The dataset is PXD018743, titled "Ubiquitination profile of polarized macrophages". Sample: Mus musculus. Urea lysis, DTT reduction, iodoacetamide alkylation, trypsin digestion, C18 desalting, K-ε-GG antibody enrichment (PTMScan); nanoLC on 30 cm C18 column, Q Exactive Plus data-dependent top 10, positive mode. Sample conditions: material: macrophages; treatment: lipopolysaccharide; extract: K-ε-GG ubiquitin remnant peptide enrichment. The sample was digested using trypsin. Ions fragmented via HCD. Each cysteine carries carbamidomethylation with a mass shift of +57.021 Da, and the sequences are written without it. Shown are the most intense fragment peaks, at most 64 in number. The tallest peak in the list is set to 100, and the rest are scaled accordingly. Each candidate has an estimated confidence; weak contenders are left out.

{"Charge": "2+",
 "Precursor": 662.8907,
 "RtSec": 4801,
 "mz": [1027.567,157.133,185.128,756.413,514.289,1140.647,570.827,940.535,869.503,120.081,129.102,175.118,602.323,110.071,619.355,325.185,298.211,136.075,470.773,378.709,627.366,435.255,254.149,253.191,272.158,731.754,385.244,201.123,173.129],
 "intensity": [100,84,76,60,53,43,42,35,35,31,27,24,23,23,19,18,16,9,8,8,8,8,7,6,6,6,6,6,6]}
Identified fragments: 1027.567 y8, 157.133 a2, 185.128 b2, 756.413 y5, 514.289 y8++, 1140.647 y9, 570.827 y9++, 940.535 y7, 869.503 y6, 175.118 y1, 602.323 y4-NH3, 110.071 immonium H, 619.355 y4, 298.211 b3, 470.773 y7++, 378.709 y5++, 627.366 y10++, 435.255 y6++, 254.149 internal LSA-H2O, 272.158 internal LSA, 385.244 b4, 201.123 internal LS, 173.129 internal LS-CO
Suggested sequence: ALLSALHW(diox)LLR, 85%
Mods: dioxidation on W8 | Formula: C62H101N17O15 | Matched intensity: 88% | Cleavages seen: 8 of 10 | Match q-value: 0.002 | Taxon: Mus musculus | Measured neutral mass: 1323.767 Da